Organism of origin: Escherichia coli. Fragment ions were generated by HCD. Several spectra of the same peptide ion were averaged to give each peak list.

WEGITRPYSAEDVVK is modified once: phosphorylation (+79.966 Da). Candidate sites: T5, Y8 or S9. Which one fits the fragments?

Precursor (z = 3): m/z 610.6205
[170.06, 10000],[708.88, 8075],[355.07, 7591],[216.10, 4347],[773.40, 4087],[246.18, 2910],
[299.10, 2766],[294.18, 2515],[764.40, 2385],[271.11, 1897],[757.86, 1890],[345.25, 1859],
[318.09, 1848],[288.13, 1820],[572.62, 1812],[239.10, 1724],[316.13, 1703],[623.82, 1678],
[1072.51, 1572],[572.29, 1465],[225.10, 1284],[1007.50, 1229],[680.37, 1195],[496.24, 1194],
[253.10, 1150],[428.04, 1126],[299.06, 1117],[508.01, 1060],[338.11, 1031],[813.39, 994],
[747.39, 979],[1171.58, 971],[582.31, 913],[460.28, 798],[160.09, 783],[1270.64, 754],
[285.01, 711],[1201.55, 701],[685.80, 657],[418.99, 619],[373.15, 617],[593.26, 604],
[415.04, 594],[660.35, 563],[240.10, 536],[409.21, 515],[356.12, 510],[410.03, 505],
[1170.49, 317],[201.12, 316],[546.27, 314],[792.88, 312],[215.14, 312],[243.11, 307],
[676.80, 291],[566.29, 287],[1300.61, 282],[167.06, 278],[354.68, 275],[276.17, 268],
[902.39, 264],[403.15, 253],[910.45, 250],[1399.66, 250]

A fit to y10²⁺ at 582.31, y8 at 910.45 and y9 at 1007.50 is obtained with T5 and not with Y8. Ion evidence (y10²⁺ at 582.31, y7 at 747.39 and y9 at 1007.50) fits T5, not S9. Position of the modification: T5. Written out: WEGIT(+79.97)RPYSAEDVVK.

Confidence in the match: high
Marked peaks: 246.18 is y2; 288.13 is a2; 316.13 is b2; 345.25 is y3; 373.15 is b3; 403.15 is internal SAED; 460.28 is y4; 572.29 is y5-NH3; 582.31 is y10²⁺; 623.82 is y11-H3PO4²⁺; 660.35 is y6; 676.80 is b11-H2O²⁺; 680.37 is y12-H3PO4²⁺; 685.80 is b11²⁺; 708.88 is y13-H3PO4²⁺; 747.39 is y7; 757.86 is y13²⁺; 773.40 is y14-H3PO4²⁺; 813.39 is y14-H2O²⁺; 902.39 is b7-H2O; 910.45 is y8; 1007.50 is y9; 1072.51 is b9-H3PO4; 1170.49 is b9